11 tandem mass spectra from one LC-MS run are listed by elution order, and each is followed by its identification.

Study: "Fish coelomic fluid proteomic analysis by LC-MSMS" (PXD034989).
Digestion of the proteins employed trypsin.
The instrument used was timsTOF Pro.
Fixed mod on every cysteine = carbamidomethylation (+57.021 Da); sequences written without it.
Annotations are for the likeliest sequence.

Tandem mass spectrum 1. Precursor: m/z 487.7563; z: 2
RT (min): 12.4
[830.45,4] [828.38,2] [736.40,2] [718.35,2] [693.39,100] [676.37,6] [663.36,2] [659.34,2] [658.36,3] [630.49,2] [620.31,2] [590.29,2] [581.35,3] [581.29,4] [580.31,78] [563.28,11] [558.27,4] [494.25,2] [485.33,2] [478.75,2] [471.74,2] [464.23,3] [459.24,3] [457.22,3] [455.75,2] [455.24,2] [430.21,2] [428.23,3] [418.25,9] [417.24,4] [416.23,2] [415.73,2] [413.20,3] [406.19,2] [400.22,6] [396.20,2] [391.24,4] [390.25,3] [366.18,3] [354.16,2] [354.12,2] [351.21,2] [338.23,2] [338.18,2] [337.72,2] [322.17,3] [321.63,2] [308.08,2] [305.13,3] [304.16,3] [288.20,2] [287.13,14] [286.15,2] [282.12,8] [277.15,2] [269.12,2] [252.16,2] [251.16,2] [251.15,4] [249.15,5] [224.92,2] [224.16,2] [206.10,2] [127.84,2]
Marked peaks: 693.39 -> y5 | 580.31 -> y4 | 287.13 -> y2-NH3 | 563.28 -> y4-NH3 | 282.12 -> b3 | 676.37 -> y5-NH3 | 400.22 -> y3-NH3 | 417.24 -> y3 | 251.15 -> int(HL) | 558.27 -> b5 | 830.45 -> y6 | 304.16 -> y2 | 459.24 -> y7²⁺ | 338.18 -> int(SHL) | 416.23 -> y6²⁺ iso1 | 415.73 -> y6²⁺ | 478.75 -> precursor-H2O²⁺ | 406.19 -> int(YLE) | 286.15 -> y2-H2O | 277.15 -> int(LY)
Top candidate: GSHLYLER
Assignment confidence: 99%
Modifications: none | Mass error: -0.1 ppm | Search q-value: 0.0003

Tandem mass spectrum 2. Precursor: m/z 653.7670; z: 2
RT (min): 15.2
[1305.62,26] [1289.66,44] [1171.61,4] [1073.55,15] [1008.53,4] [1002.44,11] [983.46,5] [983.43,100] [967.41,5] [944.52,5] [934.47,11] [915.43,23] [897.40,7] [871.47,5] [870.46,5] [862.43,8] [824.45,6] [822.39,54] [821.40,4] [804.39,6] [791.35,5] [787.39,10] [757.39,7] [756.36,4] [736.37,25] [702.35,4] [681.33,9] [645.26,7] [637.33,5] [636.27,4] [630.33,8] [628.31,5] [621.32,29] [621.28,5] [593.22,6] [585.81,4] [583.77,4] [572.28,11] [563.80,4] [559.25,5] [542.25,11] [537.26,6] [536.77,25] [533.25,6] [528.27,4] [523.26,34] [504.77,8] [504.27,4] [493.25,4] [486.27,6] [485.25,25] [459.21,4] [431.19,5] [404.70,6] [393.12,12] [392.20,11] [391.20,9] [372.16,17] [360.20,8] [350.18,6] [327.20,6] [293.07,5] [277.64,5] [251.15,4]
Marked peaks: 983.43 -> y8 | 523.26 -> y4 | 736.37 -> y6 | 360.20 -> y3 | 645.26 -> precursor-NH3²⁺
Top candidate: YCCSNVYGQR
Assignment confidence: 90%
Modifications: only the fixed ones | Mass error: -2.7 ppm | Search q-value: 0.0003

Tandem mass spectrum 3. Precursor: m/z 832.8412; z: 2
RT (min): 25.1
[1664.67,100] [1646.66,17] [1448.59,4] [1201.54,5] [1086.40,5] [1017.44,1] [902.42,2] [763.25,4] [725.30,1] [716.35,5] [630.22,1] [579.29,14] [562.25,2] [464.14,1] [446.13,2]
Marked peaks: 1664.67 -> precursor | 579.29 -> y5 | 1086.40 -> b9 | 1201.54 -> y10 | 716.35 -> y6 | 1448.59 -> y12 | 763.25 -> b7 | 902.42 -> y7 | 446.13 -> b4-H2O | 562.25 -> y5-NH3 | 464.14 -> b4 | 1017.44 -> y8 | 630.22 -> b6-H2O
Top candidate: ESSCPSDWHPYGSR
Assignment confidence: 90%
Modifications: only the fixed ones | Mass error: -0.4 ppm | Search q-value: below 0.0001

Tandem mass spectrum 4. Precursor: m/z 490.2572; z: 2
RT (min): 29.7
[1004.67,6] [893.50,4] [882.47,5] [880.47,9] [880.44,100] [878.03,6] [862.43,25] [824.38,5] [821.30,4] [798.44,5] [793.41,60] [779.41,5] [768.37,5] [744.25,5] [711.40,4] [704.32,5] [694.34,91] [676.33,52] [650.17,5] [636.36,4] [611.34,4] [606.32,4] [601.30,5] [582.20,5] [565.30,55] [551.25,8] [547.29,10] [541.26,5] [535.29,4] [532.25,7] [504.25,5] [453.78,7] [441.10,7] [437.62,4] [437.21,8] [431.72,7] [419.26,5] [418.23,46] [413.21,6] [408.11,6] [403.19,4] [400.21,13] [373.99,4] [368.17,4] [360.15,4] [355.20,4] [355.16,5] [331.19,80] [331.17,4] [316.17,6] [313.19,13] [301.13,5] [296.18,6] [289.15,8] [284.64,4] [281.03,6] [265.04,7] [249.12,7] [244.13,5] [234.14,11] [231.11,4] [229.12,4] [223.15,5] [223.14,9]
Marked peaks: 880.44 -> y8 | 694.34 -> y6 | 331.19 -> y3 | 793.41 -> y7 | 565.30 -> y5 | 676.33 -> y6-H2O | 418.23 -> y4 | 862.43 -> y8-H2O | 313.19 -> y3-H2O | 547.29 -> y5-H2O | 431.72 -> y8-H2O²⁺ | 229.12 -> int(VE)
Top candidate: VSVEFSPSK
Assignment confidence: 99%
Modifications: none | Mass error: -2.4 ppm | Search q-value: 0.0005

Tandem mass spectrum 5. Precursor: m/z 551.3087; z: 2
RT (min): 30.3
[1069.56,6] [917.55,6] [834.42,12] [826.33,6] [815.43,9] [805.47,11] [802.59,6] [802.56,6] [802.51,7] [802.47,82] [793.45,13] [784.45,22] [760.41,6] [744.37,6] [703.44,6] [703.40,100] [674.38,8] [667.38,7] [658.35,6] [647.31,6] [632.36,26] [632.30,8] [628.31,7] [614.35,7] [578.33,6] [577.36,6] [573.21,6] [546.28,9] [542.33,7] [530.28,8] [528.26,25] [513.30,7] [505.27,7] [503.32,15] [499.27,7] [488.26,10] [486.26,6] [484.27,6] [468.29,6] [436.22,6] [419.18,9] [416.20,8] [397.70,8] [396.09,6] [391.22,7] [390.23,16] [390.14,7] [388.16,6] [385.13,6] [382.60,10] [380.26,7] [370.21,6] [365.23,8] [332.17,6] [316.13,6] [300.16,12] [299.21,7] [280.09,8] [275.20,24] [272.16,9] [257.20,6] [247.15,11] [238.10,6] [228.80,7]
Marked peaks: 703.40 -> y6 | 802.47 -> y7 | 632.36 -> y5 | 784.45 -> y7-H2O | 390.23 -> y3 | 503.32 -> y4 | 300.16 -> b3 | 272.16 -> a3 | 614.35 -> y5-H2O | 257.20 -> y2-H2O | 486.26 -> int(ELDK)
Top candidate: DAIVAELDKK
Assignment confidence: 99%
Modifications: none | Mass error: -4.4 ppm | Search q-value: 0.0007

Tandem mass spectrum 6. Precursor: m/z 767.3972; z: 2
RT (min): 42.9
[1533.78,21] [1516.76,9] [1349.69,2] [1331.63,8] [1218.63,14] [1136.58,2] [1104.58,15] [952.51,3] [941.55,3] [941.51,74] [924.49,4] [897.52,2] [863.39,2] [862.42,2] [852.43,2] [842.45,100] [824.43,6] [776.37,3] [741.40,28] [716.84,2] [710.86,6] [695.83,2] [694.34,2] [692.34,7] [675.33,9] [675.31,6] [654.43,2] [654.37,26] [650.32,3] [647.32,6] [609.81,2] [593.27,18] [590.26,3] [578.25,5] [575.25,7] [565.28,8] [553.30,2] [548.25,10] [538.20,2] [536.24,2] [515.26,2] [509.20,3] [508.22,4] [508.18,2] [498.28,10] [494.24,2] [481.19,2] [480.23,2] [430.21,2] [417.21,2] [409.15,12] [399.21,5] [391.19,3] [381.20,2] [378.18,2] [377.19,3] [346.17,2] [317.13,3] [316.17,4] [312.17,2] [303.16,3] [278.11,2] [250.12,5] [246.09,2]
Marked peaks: 842.45 -> y8 | 941.51 -> y9 | 741.40 -> y7 | 654.37 -> y6 | 1533.78 -> precursor | 593.27 -> b5 | 1104.58 -> y10 | 1218.63 -> y11 | 409.15 -> int(MNY) | 498.28 -> y4 | 675.33 -> y12²⁺ | 565.28 -> a5 | 692.34 -> b6 | 824.43 -> y8-H2O | 675.31 -> b6-NH3 | 710.86 -> y13²⁺ | 250.12 -> int(NY-CO) | 399.21 -> y3 | 316.17 -> b3 | 924.49 -> y9-NH3 | 776.37 -> b7-NH3 | 317.13 -> int(AMN) | 312.17 -> y2 | 862.42 -> b8-H2O | 246.09 -> int(MN) | 430.21 -> b4 | 609.81 -> y11²⁺ | 863.39 -> b8-NH3 | 381.20 -> y3-H2O | 278.11 -> int(NY)
Top candidate: LAMNYVTSGVVSHR
Assignment confidence: 99%
Modifications: none | Mass error: +1.9 ppm | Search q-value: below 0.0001

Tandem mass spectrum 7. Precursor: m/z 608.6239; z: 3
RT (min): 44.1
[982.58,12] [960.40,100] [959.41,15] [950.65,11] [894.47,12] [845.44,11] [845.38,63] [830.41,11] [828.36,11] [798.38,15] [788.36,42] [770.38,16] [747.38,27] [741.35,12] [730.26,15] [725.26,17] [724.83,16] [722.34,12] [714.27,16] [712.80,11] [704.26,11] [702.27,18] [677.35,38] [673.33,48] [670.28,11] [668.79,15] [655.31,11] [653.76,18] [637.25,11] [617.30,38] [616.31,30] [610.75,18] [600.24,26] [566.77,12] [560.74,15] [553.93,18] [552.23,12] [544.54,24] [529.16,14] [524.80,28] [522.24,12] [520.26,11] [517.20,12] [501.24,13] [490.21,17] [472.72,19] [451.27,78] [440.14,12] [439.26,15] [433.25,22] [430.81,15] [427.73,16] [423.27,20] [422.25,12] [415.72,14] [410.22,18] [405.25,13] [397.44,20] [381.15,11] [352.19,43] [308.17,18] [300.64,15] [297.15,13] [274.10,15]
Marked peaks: 451.27 -> b4 | 673.33 -> y6 | 352.19 -> b3 | 677.35 -> b6 | 616.31 -> y5 | 433.25 -> b4-H2O | 423.27 -> a4 | 959.41 -> y9 | 274.10 -> int(TDG) | 501.24 -> y4-H2O | 655.31 -> y6-H2O
Top candidate: HTIVPESTDGNGPDWAK
Assignment confidence: 90%
Modifications: none | Mass error: +0.7 ppm | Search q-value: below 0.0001

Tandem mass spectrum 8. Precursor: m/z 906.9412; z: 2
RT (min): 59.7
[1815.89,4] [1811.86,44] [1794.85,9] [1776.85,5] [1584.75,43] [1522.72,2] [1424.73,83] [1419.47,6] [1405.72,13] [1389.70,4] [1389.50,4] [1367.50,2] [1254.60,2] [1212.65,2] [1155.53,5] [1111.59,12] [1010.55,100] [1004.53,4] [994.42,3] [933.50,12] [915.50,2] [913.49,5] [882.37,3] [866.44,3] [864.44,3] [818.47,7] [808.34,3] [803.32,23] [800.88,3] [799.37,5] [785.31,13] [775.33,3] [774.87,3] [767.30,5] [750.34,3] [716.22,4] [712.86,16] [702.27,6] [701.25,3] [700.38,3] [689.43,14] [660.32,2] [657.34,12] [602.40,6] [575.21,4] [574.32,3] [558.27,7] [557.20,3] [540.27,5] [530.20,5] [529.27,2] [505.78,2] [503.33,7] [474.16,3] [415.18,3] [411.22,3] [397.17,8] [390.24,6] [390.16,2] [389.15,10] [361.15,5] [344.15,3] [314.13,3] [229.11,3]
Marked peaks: 1010.55 -> y9 | 1424.73 -> y13 | 1584.75 -> y14 | 803.32 -> b7 | 712.86 -> y13²⁺ | 785.31 -> b7-H2O | 1111.59 -> y10 | 389.15 -> b3 | 702.27 -> b6 | 361.15 -> a3 | 913.49 -> y8 | 574.32 -> y5 | 775.33 -> a7 | 882.37 -> b8-H2O | 314.13 -> int(PDT) | 415.18 -> int(PDTT) | 474.16 -> int(CPDT) | 1212.65 -> y11 | 505.78 -> y9²⁺
Top candidate: DLCPDTTPPIEDQIAK
Assignment confidence: 90%
Modifications: only the fixed ones | Mass error: +3.7 ppm | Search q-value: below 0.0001

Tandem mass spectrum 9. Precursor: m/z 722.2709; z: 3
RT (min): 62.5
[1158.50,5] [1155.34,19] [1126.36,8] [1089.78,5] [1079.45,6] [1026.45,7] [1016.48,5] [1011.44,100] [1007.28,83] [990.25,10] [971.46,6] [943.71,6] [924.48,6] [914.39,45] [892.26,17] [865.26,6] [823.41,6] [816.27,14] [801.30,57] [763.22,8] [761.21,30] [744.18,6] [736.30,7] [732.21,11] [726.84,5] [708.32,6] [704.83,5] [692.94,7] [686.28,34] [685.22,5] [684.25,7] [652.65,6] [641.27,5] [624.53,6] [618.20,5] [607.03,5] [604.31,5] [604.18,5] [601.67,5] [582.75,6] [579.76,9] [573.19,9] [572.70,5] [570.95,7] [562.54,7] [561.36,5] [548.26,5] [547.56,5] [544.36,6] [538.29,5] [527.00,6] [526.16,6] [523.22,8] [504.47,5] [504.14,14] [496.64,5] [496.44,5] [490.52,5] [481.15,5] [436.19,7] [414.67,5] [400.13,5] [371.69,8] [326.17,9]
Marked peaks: 1011.44 -> y8 | 1007.28 -> b8 | 801.30 -> y6 | 914.39 -> y7 | 686.28 -> y5 | 761.21 -> b6 | 892.26 -> b7 | 504.14 -> b8²⁺ | 579.76 -> y9²⁺ | 326.17 -> int(PLD) | 523.22 -> y4 | 736.30 -> int(PLDYSC) | 436.19 -> y3 | 526.16 -> int(DYSC) | 1158.50 -> y9
Top candidate: CCHDGMMDFPLDYSCEK
Assignment confidence: 99%
Modifications: only the fixed ones | Mass error: +3.7 ppm | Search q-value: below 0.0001

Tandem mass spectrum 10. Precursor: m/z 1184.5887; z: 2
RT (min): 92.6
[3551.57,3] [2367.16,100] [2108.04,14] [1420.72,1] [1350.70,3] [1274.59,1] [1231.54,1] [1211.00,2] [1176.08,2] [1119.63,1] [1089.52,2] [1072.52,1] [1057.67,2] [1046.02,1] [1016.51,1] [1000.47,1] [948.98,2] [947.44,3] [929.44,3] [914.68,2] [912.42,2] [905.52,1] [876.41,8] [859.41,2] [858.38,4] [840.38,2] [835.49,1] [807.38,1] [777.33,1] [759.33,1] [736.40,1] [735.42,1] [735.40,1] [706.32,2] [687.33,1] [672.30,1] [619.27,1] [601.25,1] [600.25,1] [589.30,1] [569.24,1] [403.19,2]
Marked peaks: 2108.04 -> b21 | 876.41 -> b9 | 947.44 -> b10 | 929.44 -> b10-H2O | 1350.70 -> y12 | 1176.08 -> precursor-NH3²⁺ | 948.98 -> y18²⁺ | 1089.52 -> b12 | 601.25 -> b6-H2O | 619.27 -> b6 | 672.30 -> b7-H2O | 736.40 -> y6 | 759.33 -> b8-H2O | 1119.63 -> y10 | 1231.54 -> b13-H2O | 777.33 -> b8 | 1046.02 -> y20-H2O²⁺ | 1000.47 -> b11-H2O
Top candidate: STAPDFASVAAACNVAVKM(+15.99)LSNK
Assignment confidence: 90%
Modifications: oxidation on M19 | Mass error: +2.8 ppm | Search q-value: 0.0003

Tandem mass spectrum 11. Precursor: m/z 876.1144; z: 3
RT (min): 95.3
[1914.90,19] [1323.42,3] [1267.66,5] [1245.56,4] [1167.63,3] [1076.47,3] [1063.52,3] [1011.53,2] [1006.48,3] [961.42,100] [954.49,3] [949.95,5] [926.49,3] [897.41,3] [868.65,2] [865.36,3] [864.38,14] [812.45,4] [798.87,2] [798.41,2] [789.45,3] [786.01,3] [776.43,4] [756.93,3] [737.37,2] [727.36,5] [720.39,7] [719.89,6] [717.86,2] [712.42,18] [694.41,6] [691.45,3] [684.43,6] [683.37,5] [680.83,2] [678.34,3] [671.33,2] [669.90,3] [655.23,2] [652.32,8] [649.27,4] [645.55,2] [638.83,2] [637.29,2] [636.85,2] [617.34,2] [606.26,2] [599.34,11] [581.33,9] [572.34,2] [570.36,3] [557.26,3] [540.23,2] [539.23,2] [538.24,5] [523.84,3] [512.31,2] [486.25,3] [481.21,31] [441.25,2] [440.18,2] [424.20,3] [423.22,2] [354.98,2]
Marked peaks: 961.42 -> y8 | 481.21 -> y8²⁺ | 1914.90 -> y18 | 712.42 -> b7 | 864.38 -> y7 | 599.34 -> b6 | 581.33 -> b6-H2O | 694.41 -> b7-H2O | 684.43 -> a7 | 538.24 -> y9²⁺ | 1245.56 -> y11 | 557.26 -> int(PDSGVT) | 1167.63 -> b12 | 486.25 -> b5 | 897.41 -> y8-CH4SO | 423.22 -> int(PPLD) | 1011.53 -> b10
Top candidate: ISIGDLLPDSGVTLGLNPPLDGCM(+15.99)R
Assignment confidence: 90%
Modifications: oxidation on M24 | Mass error: +2.7 ppm | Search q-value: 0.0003